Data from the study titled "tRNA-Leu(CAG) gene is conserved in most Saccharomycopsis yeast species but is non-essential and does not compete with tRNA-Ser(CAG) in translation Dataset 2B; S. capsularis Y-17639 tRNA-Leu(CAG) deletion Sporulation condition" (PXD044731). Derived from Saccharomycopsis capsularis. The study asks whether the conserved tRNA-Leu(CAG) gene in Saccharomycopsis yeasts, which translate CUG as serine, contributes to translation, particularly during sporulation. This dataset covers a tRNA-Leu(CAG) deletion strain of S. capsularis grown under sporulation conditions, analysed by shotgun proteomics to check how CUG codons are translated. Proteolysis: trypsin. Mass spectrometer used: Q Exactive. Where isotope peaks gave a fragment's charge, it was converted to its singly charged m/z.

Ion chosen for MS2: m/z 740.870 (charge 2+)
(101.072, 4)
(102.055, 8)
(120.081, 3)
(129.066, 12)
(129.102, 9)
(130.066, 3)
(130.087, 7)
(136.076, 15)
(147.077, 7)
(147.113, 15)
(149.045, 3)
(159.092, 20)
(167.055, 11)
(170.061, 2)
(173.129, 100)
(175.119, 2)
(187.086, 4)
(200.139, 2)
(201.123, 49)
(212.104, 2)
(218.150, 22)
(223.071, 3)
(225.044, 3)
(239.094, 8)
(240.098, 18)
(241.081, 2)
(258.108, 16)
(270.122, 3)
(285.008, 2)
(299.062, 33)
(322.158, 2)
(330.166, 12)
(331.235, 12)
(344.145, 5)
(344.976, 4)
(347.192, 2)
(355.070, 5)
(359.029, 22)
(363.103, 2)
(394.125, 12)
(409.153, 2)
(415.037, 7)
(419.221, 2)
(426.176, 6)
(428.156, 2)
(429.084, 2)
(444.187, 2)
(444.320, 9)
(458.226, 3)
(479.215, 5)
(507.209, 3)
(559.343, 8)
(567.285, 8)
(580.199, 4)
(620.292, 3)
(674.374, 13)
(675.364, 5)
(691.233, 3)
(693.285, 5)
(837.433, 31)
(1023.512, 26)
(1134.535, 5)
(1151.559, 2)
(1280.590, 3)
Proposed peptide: no peptide assigned
Precursor neutral mass: 1479.725 Da